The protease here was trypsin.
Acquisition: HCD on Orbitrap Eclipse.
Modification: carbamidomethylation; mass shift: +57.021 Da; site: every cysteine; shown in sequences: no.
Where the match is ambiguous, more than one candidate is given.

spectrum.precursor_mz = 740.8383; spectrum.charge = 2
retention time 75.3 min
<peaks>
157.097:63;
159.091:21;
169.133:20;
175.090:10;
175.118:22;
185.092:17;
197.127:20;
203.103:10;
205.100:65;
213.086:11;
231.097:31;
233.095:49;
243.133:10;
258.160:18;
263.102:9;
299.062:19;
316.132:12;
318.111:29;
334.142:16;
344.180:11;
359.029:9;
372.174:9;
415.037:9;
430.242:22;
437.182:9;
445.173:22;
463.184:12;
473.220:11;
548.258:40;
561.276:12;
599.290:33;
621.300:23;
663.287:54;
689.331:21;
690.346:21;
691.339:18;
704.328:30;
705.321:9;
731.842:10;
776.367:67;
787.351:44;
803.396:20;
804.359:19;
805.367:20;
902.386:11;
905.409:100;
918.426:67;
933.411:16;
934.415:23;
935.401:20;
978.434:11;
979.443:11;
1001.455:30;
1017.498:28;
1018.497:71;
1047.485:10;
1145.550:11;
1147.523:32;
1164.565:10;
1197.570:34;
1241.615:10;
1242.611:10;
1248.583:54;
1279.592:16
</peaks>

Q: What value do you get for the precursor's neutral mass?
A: Applying (m/z − 1.00728) × 2 yields 1479.662 Da.

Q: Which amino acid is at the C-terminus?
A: The residue is arginine (R).

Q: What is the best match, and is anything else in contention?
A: TMTELEIDMNQR
P(correct): 99%

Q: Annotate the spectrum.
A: y1+ 175.118, int TE-CO 203.103, a2+ 205.100, int TE-H2O 213.086, int TE 231.097, b2+ 233.095, int EL 243.133, b3-H2O+ 316.132, b3+ 334.142, int TEL 344.180, int ELE 372.174, b4-H2O+ 445.173, b4+ 463.184, int TELE 473.220, y4+ 548.258, y5+ 663.287, prec-H2O++ 731.842, y6+ 776.367, y7+ 905.409, b8+ 933.411, y8-NH3+ 1001.455, y8+ 1018.497, y9+ 1147.523, y10+ 1248.583
Likely also present: SPWSNKYDPPLEDGAMPSAR [z=3] - b2+ 185.092, y4+ 430.242, y5+ 561.276, y8+ 804.359, b8+ 978.434